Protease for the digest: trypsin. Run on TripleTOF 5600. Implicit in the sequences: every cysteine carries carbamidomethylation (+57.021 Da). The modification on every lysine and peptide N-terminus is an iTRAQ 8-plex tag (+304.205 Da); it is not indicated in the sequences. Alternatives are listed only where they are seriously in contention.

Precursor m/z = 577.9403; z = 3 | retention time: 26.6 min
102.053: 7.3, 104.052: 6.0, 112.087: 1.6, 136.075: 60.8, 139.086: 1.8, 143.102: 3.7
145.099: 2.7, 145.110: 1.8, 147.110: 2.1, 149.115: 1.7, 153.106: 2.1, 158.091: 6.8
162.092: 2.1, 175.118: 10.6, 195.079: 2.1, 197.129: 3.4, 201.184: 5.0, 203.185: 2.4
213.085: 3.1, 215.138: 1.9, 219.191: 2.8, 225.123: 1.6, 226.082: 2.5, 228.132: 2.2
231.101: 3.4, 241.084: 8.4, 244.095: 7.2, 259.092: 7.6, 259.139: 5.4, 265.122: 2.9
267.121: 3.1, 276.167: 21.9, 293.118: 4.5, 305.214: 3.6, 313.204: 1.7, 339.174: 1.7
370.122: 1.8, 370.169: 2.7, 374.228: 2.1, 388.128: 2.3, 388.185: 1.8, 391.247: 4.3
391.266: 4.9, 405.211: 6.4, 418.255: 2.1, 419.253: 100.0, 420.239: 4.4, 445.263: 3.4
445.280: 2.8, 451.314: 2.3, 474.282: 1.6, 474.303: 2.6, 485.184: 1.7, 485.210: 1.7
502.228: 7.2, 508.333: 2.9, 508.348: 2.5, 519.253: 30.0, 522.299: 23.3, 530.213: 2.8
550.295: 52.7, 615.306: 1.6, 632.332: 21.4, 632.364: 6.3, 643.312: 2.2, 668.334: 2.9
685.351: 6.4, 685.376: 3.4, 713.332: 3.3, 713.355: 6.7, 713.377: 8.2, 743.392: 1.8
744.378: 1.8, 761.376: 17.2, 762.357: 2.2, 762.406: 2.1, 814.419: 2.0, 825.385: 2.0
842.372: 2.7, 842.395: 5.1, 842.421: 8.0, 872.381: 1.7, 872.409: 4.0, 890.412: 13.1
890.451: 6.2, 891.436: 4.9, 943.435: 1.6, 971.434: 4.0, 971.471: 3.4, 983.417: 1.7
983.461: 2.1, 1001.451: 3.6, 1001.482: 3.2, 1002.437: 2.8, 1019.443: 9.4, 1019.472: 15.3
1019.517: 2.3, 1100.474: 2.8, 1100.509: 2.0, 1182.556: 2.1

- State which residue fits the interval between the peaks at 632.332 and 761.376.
  The interval measures 129.044 and matches glutamate (E), residue mass 129.043.

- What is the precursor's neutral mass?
  1730.799 Da, where the mass equals 3 times (m/z − 1.00728).

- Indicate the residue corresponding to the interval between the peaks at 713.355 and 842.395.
  That is a gap of 129.040, so it matches glutamate (E) (residue mass 129.043).

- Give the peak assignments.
  175.118 y1 +R; 276.167 y2 +T; 405.211 y3 +E; 519.253 y4 +N; 632.332 y5 +I; 761.376 y6 +E; 890.412 y7 +E; 1019.472 y8 +E; 419.253 b1 +N; 550.295 b2 +M; 713.355 b3 +Y; 842.395 b4 +E; 971.434 b5 +E; 1100.474 b6 +E; 158.091 y1-NH3; 259.139 y2-NH3; 388.185 y3-NH3; 502.228 y4-NH3; 615.306 y5-NH3; 872.409 y7-H2O; 1001.451 y8-H2O; 1002.437 y8-NH3; 825.385 b4-NH3; 391.266 a1; 522.299 a2; 685.376 a3; 228.132 int IN; 259.092 int EE; 102.053 immonium E; 104.052 immonium M; 112.087 immonium R-NH3; 136.075 immonium Y

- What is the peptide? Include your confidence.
  - NMYEEEINETR 99%

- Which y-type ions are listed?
  y1, y2, y3, y4, y5, y6, y7 and y8.

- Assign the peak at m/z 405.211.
  That peak, m/z 405.211, is y3: the last 3 residues (ETR), charge 1+.

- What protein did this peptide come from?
  Lamin B1 (LMNB1, A0ABI7YMP2), residues 247 to 257.